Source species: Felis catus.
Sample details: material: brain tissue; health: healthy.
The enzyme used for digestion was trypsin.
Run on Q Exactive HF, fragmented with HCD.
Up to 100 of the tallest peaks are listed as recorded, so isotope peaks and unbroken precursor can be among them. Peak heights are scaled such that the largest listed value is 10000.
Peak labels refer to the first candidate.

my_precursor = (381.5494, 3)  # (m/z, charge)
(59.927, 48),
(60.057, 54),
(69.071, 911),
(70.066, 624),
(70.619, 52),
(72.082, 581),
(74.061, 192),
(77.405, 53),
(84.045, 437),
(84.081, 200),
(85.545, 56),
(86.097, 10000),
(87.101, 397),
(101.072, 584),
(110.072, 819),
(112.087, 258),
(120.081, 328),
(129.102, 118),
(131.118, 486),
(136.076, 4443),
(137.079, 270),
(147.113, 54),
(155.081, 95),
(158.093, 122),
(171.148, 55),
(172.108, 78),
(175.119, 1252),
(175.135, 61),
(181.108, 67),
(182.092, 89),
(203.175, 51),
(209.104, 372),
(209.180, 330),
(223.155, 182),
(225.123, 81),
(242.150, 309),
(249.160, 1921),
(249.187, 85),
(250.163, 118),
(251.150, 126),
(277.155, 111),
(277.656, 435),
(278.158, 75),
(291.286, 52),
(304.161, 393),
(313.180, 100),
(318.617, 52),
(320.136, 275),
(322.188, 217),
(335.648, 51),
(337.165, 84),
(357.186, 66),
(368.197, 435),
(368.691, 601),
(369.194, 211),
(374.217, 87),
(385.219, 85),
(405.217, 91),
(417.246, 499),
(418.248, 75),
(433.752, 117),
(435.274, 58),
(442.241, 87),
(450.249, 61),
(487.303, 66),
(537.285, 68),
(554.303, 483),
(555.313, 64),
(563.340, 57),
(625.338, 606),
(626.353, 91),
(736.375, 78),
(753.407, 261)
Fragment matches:
- y1, 175.119
- y2, 304.161
- y3, 417.246
- y4, 554.303
- y4++, 277.656
- y5, 625.338
- y5++, 313.180
- y6, 753.407
- y7++, 433.752
- b2, 277.155
- y1-NH3, 158.093
- y4-NH3, 537.285
- y6-NH3, 736.375
- y6-H2O++, 368.197
- y6-NH3++, 368.691
- a2, 249.160
- int AH-CO, 181.108
- int AH, 209.104
- int HI-CO, 223.155
- int IQ, 242.150
- int HI, 251.150
- int AHI, 322.188
- int YIQ, 405.217
- int IQAH, 450.249
- immonium E-H2O, 84.045
- immonium L/I, 86.097
- immonium Q, 101.072
- immonium H, 110.072
- immonium R-NH3, 112.087
- immonium Y, 136.076
- immonium L/I M+1, 87.101
- immonium Y M+1, 137.079
- a2 M+1, 250.163
- y4++ M+1, 278.158
- y6-NH3++ M+1, 369.194
- y3 M+1, 418.248
Sequence: IYIQAHIER (very strong)
Mods: none
Monoisotopic mass: 1141.6244 Da
Precursor mass error: +1.7 ppm
Backbone bonds with an ion: 7 of 8
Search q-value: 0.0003
Protein match: Protein kinase C (PRKCB, A0ABI7YS37)
Species: Felis catus